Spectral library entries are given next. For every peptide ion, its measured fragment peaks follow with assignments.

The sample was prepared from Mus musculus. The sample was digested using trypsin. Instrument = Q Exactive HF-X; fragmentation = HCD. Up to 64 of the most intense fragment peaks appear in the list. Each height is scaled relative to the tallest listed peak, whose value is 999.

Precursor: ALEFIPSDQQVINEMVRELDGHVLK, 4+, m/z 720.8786
200.139 , 96 "int QV-CO"
226.119 , 86
228.135 , 94 "int QV"
233.165 , 114
244.093 , 133 "int DQ"
249.123 , 157 "int EF-CO"
249.159 , 91
251.149 , 78
260.196 , 157 "y2"
277.118 , 293 "int EF"
300.117 , 152 "int PSD"
314.171 , 441 "b3"
317.145 , 76
390.202 , 161 "int LEF"
428.178 , 187 "int PSDQ"
433.245 , 118 "a4"
445.206 , 106
461.239 , 462 "b4"
527.242 , 79
539.209 , 82
546.330 , 106 "a5"
553.347 , 298 "y5"
556.234 , 279 "int PSDQQ"
574.324 , 145 "b5"
641.306 , 84
647.814 , 92
648.848 , 78 "y11^2+"
650.311 , 80
655.303 , 169 "int PSDQQV"
656.322 , 80
677.302 , 83
683.336 , 110
697.348 , 143
713.378 , 100 "y12^2+"
764.058 , 185
769.385 , 81
769.731 , 999 "y20^3+"
803.396 , 73
807.410 , 78
808.094 , 88
818.423 , 82 "y14-NH3^2+"
826.944 , 773 "y14^2+"
876.479 , 517 "y15^2+"
877.954 , 114
883.418 , 95
911.445 , 83
932.006 , 101 "y16-NH3^2+"
932.495 , 110
940.510 , 353 "y16^2+"
941.497 , 160
969.386 , 149
974.983 , 87
996.024 , 103 "y17-NH3^2+"
1004.528 , 93 "y17^2+"
1024.505 , 76
1024.990 , 77
1062.043 , 163 "y18^2+"
1081.032 , 73
1082.488 , 126
1100.528 , 82
1105.571 , 204 "y19^2+"
1107.047 , 73
1145.572 , 73 "y20-NH3^2+"
1154.099 , 442 "y20^2+"
Posterior probability: 0.99